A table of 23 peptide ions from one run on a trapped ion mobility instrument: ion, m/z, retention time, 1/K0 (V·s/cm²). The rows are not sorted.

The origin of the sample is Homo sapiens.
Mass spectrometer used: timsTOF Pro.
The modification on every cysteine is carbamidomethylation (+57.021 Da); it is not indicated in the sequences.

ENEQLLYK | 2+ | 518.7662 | 32.5 min | 0.870
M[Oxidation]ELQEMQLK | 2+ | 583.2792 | 39.9 min | 0.898
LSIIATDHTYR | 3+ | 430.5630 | 39.5 min | 0.755
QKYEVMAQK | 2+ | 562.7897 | 17.9 min | 0.875
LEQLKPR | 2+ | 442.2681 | 16.6 min | 0.844
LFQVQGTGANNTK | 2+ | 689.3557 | 34.2 min | 0.953
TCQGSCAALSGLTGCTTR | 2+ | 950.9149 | 44.8 min | 1.106
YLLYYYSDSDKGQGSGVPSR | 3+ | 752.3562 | 48.0 min | 0.922
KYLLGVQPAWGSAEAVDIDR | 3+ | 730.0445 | 70.6 min | 1.025
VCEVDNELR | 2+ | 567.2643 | 30.2 min | 0.898
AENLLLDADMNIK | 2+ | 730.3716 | 69.9 min | 1.030
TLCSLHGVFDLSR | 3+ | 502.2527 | 60.2 min | 0.765
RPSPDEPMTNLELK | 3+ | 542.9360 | 44.5 min | 0.782
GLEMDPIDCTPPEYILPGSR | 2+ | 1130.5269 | 83.0 min | 1.208
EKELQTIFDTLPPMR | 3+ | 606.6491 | 76.9 min | 0.814
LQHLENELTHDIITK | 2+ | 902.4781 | 48.6 min | 1.101
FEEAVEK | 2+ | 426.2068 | 21.4 min | 0.785
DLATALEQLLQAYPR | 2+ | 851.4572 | 110.0 min | 1.104
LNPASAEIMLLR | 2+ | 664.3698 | 73.1 min | 0.937
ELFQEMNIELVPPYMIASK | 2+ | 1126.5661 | 101.5 min | 1.251
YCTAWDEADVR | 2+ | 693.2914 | 45.0 min | 0.975
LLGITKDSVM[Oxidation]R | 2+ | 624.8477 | 76.4 min | 0.959
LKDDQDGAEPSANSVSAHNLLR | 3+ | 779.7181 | 39.9 min | 1.042